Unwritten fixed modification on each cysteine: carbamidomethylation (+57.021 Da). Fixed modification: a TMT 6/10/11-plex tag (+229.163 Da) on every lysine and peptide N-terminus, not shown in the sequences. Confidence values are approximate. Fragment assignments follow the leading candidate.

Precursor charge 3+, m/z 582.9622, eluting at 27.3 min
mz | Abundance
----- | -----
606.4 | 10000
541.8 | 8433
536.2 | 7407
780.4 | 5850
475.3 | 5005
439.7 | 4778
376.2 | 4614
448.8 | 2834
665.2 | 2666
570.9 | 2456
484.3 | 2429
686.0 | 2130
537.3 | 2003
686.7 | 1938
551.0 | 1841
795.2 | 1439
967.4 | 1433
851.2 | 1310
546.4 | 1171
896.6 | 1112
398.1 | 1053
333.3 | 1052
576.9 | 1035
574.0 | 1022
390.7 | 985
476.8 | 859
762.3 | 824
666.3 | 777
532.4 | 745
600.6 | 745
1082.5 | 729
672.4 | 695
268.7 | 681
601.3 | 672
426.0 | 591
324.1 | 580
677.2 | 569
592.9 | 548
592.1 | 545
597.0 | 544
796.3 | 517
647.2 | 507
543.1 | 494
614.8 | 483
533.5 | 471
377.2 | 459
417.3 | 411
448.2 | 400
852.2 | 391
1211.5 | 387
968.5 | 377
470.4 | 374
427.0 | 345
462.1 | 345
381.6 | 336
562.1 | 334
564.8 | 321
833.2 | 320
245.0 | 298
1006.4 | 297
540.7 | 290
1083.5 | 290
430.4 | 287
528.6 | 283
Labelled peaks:
376.2	y(1)
536.2	y(2)
268.7	y(2)^2+
665.2	y(3)
780.4	y(4)
390.7	y(4)^2+
851.2	y(5)
426.0	y(5)^2+
476.8	y(6)^2+
795.2	b(5)
398.1	b(5)^2+
896.6	b(6)
448.8	b(6)^2+
967.4	b(7)
484.3	b(7)^2+
1082.5	b(8)
1211.5	b(9)
606.4	b(9)^2+
686.0	b(10)^2+
647.2	y(3)-18
762.3	y(4)-18
439.7	b(6)-18^2+
475.3	b(7)-18^2+
576.9	p-18^3+
377.2	y(1) iso1
796.3	b(5) iso1
852.2	y(5) iso1
968.5	b(7) iso1
1083.5	b(8) iso1
Candidates, best first: {"HGLEETADECK": "high"}
PTMs: only the fixed ones; Molecular formula: C67[13C]8H121N17[15N]2O26S; Precursor mass error: -0.7 ppm; Share of listed intensity explained: 66%; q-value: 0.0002; Observed mass: 1745.865 Da; Residues the ladder does not order: H1-E5

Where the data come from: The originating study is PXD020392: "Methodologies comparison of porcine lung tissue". Source organism: Sus scrofa domesticus. Conditions of this sample: material: lung tissue; tmt mix: control and hydrogen sulfide inhalation lung samples; fraction: fraction 4. Digest: trypsin. Which instrument and fragmentation? Orbitrap Fusion Lumos and CID. MS2 resolution: low (0.5 m/z tolerance).